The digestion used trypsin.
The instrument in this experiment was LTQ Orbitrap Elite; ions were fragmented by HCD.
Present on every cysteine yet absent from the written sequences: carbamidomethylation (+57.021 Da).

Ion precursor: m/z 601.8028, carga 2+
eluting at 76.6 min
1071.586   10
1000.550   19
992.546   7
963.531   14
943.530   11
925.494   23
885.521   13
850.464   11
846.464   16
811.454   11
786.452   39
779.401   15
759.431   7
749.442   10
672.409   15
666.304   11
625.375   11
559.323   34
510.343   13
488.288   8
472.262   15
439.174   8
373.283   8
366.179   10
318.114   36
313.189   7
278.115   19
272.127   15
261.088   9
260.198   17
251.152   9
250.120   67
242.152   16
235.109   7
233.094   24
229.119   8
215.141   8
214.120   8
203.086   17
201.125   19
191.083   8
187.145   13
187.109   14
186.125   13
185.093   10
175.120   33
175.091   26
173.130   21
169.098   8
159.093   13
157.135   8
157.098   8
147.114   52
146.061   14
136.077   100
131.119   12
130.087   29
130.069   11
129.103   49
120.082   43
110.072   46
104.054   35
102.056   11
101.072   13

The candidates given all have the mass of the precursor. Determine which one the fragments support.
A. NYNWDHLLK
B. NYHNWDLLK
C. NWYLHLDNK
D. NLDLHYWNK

Answer: A
How many b and y ions does each candidate match? 9 for A, 5 for B, 1 for C and 1 for D.

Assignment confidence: very strong
Ion assignments:
mz,ion
136.077,immonium Y
250.120,a(2)
147.114,y(1)
129.103,y(1)-H2O
110.072,immonium H
130.087,y(1)-NH3
925.494,y(7)
278.115,b(2)
260.198,y(2)
159.093,immonium W
510.343,y(4)
811.454,y(6)
625.375,y(5)
366.179,int. DHL
261.088,b(2)-NH3
439.174,int. WDH
373.283,y(3)
313.189,y(5) 2+